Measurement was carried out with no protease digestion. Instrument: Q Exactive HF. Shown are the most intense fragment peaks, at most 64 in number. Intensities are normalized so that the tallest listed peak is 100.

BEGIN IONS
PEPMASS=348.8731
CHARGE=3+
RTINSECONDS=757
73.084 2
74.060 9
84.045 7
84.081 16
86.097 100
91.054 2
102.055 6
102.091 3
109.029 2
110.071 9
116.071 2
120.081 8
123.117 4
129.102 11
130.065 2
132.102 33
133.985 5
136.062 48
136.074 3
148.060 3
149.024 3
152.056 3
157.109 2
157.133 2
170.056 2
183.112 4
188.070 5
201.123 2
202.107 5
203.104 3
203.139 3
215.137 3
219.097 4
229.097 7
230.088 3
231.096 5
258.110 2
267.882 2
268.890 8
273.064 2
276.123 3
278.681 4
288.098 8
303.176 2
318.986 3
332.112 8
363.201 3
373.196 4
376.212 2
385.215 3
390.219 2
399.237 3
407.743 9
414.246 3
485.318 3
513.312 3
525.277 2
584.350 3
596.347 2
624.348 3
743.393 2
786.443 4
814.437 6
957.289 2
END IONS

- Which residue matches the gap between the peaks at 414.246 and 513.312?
  gap=99.066; residue=valine (V); residue mass=99.068

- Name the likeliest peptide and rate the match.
  REKVTEVAL (high)

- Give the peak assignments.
    132.102 y1
  203.139 y2
  414.246 b3
  513.312 b4
  596.347 b5-H2O
  363.201 b6-H2O 2+
  485.318 a4
  74.060 immonium T
  84.045 immonium E-H2O
  84.081 immonium K-NH3
  86.097 immonium L/I
  102.055 immonium E

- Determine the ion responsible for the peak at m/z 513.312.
  Assignment for m/z 513.312: b4, i.e. the first 4 residues (REKV), charge 1+.

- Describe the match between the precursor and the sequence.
  A theoretical m/z of 348.8731 puts the error at 0.0 ppm.

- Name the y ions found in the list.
  y1 and y2.